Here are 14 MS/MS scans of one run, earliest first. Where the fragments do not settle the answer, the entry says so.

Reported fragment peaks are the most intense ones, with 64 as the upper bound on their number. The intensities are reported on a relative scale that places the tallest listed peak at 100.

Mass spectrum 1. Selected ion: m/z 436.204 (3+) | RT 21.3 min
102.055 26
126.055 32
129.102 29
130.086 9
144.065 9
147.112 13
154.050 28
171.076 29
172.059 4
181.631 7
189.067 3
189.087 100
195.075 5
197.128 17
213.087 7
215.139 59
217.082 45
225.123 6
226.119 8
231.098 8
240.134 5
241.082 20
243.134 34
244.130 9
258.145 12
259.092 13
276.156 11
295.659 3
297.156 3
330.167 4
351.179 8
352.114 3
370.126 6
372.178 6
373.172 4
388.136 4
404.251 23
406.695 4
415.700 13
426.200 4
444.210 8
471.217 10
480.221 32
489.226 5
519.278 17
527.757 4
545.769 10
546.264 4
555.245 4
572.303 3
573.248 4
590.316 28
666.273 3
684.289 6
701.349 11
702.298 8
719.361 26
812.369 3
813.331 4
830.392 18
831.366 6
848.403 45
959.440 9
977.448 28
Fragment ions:
  147.112 y1 +K
  276.156 y2 +E
  404.251 y3 +K
  519.278 y4 +D
  590.316 y5 +A
  295.659 y5^2+
  719.361 y6 +E
  848.403 y7 +E
  977.448 y8 +E
  489.226 y8^2+
  545.769 y9^2+ +L
  217.082 b2 +SE
  330.167 b3 +L
  129.102 y1-H2O
  130.086 y1-NH3
  258.145 y2-H2O
  572.303 y5-H2O
  701.349 y6-H2O
  351.179 y6-H2O^2+
  830.392 y7-H2O
  831.366 y7-NH3
  415.700 y7-H2O^2+
  959.440 y8-H2O
  480.221 y8-H2O^2+
  189.087 a2
  215.139 int(EL-CO)
  225.123 int(EL-H2O)
  231.098 int(EE-CO)
  241.082 int(EE-H2O)
  243.134 int(EL)
  244.130 int(DK)
  259.092 int(EE)
  370.126 int(EEE-H2O)
  372.178 int(ELE)
  373.172 int(DKE)
  388.136 int(EEE)
  444.210 int(EADK)
  102.055 immonium E
Possible peptides:
1. SELEEEADKEK | 99%

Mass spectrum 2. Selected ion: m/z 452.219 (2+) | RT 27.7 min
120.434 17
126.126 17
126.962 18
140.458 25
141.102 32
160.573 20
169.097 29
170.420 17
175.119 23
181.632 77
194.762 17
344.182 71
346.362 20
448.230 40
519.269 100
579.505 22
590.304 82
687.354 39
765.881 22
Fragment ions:
  175.119 y1 +R
  448.230 y3 +SW
  519.269 y4 +A
  590.304 y5 +A
  687.354 y6 +P
  344.182 y6^2+
  141.102 int(PA-CO)
  169.097 int(PA)
Possible peptides:
1. ESPAASWR | 99%

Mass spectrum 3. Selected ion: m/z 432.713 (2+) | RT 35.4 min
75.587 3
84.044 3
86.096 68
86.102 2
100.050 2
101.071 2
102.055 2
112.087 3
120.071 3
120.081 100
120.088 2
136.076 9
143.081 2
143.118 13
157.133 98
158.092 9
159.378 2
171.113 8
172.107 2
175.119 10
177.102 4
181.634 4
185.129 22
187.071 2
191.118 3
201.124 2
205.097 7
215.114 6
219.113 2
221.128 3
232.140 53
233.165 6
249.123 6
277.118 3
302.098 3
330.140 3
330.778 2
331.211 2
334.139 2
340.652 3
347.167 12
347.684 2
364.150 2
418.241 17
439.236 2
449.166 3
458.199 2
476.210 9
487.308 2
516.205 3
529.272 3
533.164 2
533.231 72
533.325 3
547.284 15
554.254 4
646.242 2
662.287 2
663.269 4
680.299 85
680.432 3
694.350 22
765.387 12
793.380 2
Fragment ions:
  175.119 y1 +R
  232.140 y2 +G
  347.167 y3 +D
  476.210 y4 +E
  533.231 y5 +G
  680.299 y6 +F
  340.652 y6^2+
  793.380 y7 +L
  185.129 b2 +AL
  158.092 y1-NH3
  215.114 y2-NH3
  330.140 y3-NH3
  458.199 y4-H2O
  516.205 y5-NH3
  662.287 y6-H2O
  663.269 y6-NH3
  157.133 a2
  177.102 int(FG-CO)
  187.071 int(GE)
  205.097 int(FG)
  302.098 int(GED)
  334.139 int(FGE)
  449.166 int(FGED)
  84.044 immonium E-H2O
  86.096 immonium L/I
  102.055 immonium E
  112.087 immonium R-NH3
  120.081 immonium F
Possible peptides:
1. ALFGEDGR | 99%

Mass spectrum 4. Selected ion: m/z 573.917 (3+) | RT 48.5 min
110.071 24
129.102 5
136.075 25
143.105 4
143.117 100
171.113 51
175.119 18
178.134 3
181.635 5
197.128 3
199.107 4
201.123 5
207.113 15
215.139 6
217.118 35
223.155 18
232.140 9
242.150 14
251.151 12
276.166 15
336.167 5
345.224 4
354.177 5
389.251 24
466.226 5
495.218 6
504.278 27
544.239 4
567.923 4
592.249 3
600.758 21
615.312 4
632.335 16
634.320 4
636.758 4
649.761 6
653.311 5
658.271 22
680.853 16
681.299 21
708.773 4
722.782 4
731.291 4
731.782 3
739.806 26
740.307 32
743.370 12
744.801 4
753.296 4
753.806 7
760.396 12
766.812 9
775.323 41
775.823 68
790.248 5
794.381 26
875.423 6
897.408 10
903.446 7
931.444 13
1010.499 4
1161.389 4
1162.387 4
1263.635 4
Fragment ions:
  175.119 y1 +R
  276.166 y2 +T
  389.251 y3 +I
  504.278 y4 +D
  632.335 y5 +Q
  760.396 y6 +Q
  897.408 y7 +D[Cation:Na]
  600.758 y10^2+ +TSD
  658.271 y11^2+ +D
  739.806 y12^2+ +Y
  775.323 y13^2+ +A
  171.113 b2 +GL
  242.150 b3 +A
  615.312 y5-NH3
  743.370 y6-NH3
  592.249 y10-NH3^2+
  649.761 y11-NH3^2+
  731.291 y12-NH3^2+
  766.812 y13-NH3^2+
  143.117 a2
  197.128 int(IT-H2O)
  215.139 int(IT)
  136.075 immonium Y
  740.307 y12^2+ isotope
  775.823 y13^2+ isotope
Possible peptides:
1. GLAYDTSDDQQDITR with a sodium ion in place of a proton (+21.982 Da) (unlocalised) | 90%

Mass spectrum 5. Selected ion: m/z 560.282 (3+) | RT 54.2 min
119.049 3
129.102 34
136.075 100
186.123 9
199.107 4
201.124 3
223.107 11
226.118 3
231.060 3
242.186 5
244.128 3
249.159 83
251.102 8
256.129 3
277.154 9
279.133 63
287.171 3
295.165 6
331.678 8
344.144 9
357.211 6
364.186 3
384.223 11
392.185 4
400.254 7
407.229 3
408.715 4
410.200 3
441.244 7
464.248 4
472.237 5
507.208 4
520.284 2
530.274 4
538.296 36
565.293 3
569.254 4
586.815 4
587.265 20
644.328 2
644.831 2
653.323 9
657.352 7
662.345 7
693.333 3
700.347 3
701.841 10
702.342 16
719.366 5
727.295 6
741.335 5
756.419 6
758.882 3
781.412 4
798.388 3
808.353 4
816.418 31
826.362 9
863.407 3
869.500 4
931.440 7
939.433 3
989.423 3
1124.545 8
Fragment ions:
  279.133 y2 +PY
  407.229 y3 +K
  464.248 y4 +G
  565.293 y5 +T
  662.345 y6 +P
  331.678 y6^2+
  719.366 y7 +G
  816.418 y8 +P
  408.715 y8^2+
  931.440 y9 +D
  530.274 y10^2+ +K
  586.815 y11^2+ +L
  644.328 y12^2+ +D
  701.841 y13^2+ +D
  277.154 b2 +YI
  392.185 b3 +D
  507.208 b4 +D
  863.407 b7 +LKD
  702.342 y7-NH3
  693.333 y13-NH3^2+
  249.159 a2
  364.186 a3
  186.123 int(GK)
  199.107 int(PT)
  231.060 int(DD)
  242.186 int(LK)
  244.128 int(KD)
  256.129 int(GPT)
  287.171 int(TGK)
  344.144 int(IDD)
  357.211 int(DLK)
  384.223 int(PTGK)
  410.200 int(PGPTG)
  472.237 int(DDLK)
  538.296 int(PGPTGK)
  136.075 immonium Y
  644.831 y12^2+ isotope
Possible peptides:
1. YIDDLKDPGPTGKPY | 99%

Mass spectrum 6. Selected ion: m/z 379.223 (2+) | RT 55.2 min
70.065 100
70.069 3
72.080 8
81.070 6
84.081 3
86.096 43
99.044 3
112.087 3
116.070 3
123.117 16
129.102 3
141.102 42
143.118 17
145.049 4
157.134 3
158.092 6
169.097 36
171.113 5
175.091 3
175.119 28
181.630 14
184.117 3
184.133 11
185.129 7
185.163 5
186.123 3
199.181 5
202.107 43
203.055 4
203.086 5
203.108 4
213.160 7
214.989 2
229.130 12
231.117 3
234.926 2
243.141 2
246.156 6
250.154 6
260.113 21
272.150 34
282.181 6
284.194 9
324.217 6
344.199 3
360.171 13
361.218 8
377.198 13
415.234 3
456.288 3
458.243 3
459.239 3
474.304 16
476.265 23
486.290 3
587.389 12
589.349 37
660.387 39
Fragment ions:
  175.119 y1 +R
  246.156 y2 +A
  377.198 y3 +M
  476.265 y4 +V
  589.349 y5 +L
  660.387 y6 +A
  169.097 b2 +PA
  282.181 b3 +L
  158.092 y1-NH3
  229.130 y2-NH3
  360.171 y3-NH3
  459.239 y4-NH3
  141.102 a2
  157.134 int(AL-CO)
  175.091 int(MA-CO)
  185.129 int(AL)
  185.163 int(LV-CO)
  203.086 int(MA)
  213.160 int(LV)
  231.117 int(VM)
  284.194 int(ALV)
  344.199 int(LVM)
  415.234 int(ALVM)
  70.065 immonium P
  72.080 immonium V
  86.096 immonium L/I
  112.087 immonium R-NH3
Possible peptides:
1. PALVMAR | 99%

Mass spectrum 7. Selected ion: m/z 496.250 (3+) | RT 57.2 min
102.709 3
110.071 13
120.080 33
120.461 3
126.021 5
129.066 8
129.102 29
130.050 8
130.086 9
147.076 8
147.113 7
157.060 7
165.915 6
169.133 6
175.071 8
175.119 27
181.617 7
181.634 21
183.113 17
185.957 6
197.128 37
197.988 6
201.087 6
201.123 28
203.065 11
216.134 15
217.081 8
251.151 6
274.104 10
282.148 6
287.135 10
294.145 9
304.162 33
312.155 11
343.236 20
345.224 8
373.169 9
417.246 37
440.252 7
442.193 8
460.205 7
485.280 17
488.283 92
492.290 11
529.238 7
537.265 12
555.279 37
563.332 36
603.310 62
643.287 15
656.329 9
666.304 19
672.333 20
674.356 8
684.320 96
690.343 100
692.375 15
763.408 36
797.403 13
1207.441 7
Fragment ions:
  175.119 y1 +R
  304.162 y2 +E
  417.246 y3 +L
  488.283 y4 +A
  603.310 y5 +D
  690.343 y6 +S
  555.279 b5
  684.320 b6 +E
  797.403 b7 +I
  287.135 y2-NH3
  672.333 y6-H2O
  312.155 b3-H2O
  440.252 b4-H2O
  537.265 b5-H2O
  666.304 b6-H2O
  656.329 a6
  175.071 int(SD-CO)
  183.113 int(IS-H2O)
  201.123 int(IS)
  203.065 int(SD)
  216.134 int(SK)
  274.104 int(SDA)
  442.193 int(SKD[Dehydrated]E)
Possible peptides:
1. EISKD[Dehydrated]EISDALER | 35%
2. EIS[Dehydrated]KDEISDALER | 35%
3. E[Dehydrated]ISKDEISDALER | 15%
Too few site-determining ions to place the modification firmly.

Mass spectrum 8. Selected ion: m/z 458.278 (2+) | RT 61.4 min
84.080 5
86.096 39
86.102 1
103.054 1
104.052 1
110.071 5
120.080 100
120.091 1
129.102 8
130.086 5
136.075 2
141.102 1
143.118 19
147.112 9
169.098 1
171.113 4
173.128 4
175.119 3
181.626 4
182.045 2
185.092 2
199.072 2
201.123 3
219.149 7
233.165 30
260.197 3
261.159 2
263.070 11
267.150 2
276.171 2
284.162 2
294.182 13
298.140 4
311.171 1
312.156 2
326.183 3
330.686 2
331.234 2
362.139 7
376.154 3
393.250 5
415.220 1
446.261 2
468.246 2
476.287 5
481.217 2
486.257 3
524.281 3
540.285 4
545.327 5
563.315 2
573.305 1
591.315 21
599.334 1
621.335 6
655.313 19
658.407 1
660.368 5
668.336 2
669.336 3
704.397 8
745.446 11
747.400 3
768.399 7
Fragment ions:
  147.112 y1 +K
  260.197 y2 +I
  331.234 y3 +A
  446.261 y4 +D
  545.327 y5 +V
  658.407 y6 +I
  745.446 y7 +S
  171.113 b2 +AV
  129.102 y1-H2O
  130.086 y1-NH3
  143.118 a2
  415.220 int(SIVD)
  84.080 immonium K-NH3
  86.096 immonium L/I
Possible peptides:
1. AVSIVDAIK | 95%

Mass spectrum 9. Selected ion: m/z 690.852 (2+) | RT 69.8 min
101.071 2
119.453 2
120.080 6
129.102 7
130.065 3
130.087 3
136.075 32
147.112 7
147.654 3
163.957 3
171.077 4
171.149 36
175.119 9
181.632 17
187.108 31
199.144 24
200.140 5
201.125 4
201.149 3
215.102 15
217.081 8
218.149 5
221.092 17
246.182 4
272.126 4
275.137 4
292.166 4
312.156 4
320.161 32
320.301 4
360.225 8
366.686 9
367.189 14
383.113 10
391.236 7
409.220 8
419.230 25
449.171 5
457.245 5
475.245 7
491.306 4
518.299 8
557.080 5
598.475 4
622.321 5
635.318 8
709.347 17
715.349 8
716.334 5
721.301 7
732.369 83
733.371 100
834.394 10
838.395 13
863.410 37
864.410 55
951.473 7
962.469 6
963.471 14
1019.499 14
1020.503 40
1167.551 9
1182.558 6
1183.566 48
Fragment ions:
  175.119 y1 +R
  409.220 y3 +AY
  635.318 y5 +PE
  732.369 y6 +P
  366.686 y6^2+
  863.410 y7 +M
  962.469 y8 +V
  1019.499 y9 +G
  1182.558 y10 +Y
  199.144 b2 +VV
  419.230 b4 +YG
  518.299 b5 +V
  715.349 y6-NH3
  171.149 a2
  391.236 a4
  320.161 int(VYG)
  136.075 immonium Y
Possible peptides:
1. VVYGVMPPEAYR | 99%

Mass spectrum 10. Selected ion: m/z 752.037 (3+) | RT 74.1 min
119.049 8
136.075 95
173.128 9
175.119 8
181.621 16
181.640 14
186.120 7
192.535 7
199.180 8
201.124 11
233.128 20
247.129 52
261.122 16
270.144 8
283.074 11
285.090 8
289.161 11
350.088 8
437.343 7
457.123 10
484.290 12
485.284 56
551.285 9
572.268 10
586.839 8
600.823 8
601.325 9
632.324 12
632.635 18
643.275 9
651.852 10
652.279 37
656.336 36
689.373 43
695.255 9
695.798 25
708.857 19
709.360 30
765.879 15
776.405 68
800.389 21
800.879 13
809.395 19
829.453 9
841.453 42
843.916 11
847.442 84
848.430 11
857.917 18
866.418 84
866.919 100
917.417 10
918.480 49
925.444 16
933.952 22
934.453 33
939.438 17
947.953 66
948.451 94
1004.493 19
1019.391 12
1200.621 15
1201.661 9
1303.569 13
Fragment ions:
  247.129 y2 +ID
  484.290 b4
  656.336 b6 +GD
  841.453 b8 +GK
  551.285 b10^2+ +PY
  1200.621 b11 +V
  600.823 b11^2+
  708.857 b13^2+ +TD
  765.879 b14^2+ +N
  809.395 b15^2+ +S
  866.418 b16^2+ +N
  947.953 b17^2+ +Y
  1004.493 b18^2+ +I
  800.389 b15-H2O^2+
  800.879 b15-NH3^2+
  939.438 b17-NH3^2+
  136.075 immonium Y
  601.325 b11^2+ isotope
  709.360 b13^2+ isotope
  866.919 b16^2+ isotope
  948.451 b17^2+ isotope
Possible peptides:
1. LRVDGDGKPYVTDNSNYIID | 99%

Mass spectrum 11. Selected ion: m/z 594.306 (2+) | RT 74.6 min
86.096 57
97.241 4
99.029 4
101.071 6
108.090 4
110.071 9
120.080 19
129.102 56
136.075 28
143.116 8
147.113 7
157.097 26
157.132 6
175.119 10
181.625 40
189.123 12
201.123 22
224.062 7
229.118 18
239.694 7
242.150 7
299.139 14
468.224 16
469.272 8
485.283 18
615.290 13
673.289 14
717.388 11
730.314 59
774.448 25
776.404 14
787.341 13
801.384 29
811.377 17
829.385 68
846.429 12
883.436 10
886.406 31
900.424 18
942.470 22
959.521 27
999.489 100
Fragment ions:
  189.123 y2 +VA
  157.097 b2 +GV
  468.224 b5 +SSH
  615.290 b6 +F
  730.314 b7 +D
  829.385 b8 +V
  942.470 b9 +I
  999.489 b10 +G
  299.139 b6-H2O^2+
  811.377 b8-H2O
  129.102 a2
  801.384 a8
  86.096 immonium L/I
  110.071 immonium H
  120.080 immonium F
Possible peptides:
1. GVSSHFDVIGVA | 99%

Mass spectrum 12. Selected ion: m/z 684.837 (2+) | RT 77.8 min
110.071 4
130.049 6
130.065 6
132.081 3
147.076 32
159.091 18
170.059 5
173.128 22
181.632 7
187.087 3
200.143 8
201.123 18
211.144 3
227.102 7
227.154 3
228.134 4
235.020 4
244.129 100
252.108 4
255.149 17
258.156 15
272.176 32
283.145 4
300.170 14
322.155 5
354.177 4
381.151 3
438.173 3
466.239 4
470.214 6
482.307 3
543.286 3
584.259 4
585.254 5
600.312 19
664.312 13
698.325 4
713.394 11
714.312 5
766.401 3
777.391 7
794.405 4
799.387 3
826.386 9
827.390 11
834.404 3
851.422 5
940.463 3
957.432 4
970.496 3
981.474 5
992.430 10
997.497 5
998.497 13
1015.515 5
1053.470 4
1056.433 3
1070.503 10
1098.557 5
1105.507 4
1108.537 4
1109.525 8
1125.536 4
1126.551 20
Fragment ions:
  147.076 y1 +Q
  244.129 y2 +P
  827.390 y7
  300.170 b2 +WL
  997.497 b8
  1125.536 b9 +Q
  130.049 y1-NH3
  227.102 y2-NH3
  354.177 y3-H2O
  1108.537 b9-NH3
  272.176 a2
  252.108 int(NH)
  381.151 int(ENH)
  438.173 int(ENHG)
  470.214 int(HGFQ)
  110.071 immonium H
  159.091 immonium W
Possible peptides:
1. WLIENHGFQPQ | 99%

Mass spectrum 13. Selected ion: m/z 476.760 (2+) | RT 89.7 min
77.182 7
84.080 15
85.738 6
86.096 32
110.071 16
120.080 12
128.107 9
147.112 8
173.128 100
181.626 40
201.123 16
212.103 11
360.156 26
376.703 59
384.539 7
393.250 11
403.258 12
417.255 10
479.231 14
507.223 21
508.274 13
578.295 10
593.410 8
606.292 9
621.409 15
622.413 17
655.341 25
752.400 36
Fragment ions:
  147.112 y1 +K
  393.250 y3 +FV
  508.274 y4 +D
  655.341 y5 +F
  752.400 y6 +P
  376.703 y6^2+
  201.123 b2 +SL
  173.128 a2
  360.156 int(PFD)
  507.223 int(PFDF)
  606.292 int(PFDFV)
  84.080 immonium K-NH3
  86.096 immonium L/I
  120.080 immonium F
Possible peptides:
1. SLPFDFVK | 99%

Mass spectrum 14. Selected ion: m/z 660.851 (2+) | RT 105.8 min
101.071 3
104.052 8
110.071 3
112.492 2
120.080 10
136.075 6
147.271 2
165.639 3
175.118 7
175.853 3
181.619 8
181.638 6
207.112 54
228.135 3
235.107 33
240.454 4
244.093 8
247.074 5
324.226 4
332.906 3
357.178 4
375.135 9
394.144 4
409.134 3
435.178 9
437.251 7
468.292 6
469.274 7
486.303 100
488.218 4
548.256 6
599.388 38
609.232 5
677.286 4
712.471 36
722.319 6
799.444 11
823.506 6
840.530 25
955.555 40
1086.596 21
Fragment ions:
  175.118 y1 +R
  486.303 y4 +PTI
  599.388 y5 +I
  712.471 y6 +L
  840.530 y7 +Q
  955.555 y8 +D
  1086.596 y9 +M
  235.107 b2 +SF
  609.232 b5 +MDQ
  722.319 b6 +L
  468.292 y4-H2O
  469.274 y4-NH3
  823.506 y7-NH3
  207.112 a2
  244.093 int(DQ)
  247.074 int(MD)
  324.226 int(LIP)
  357.178 int(DQL)
  375.135 int(MDQ)
  394.144 int(FMD)
  488.218 int(MDQL)
  101.071 immonium Q
  104.052 immonium M
  120.080 immonium F
Possible peptides:
1. SFMDQLIPTIR | 99%

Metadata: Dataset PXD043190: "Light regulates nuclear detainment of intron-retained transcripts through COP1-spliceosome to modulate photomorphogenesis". In terms of species, the sample is from Arabidopsis thaliana. Conditions of this sample: genotype: DCS2 overexpression (YFP tag); treatment: immunoprecipitation bait DCS2 (YFP tag). Digested with trypsin. MS2 spectra: HCD, acquired on Orbitrap Fusion.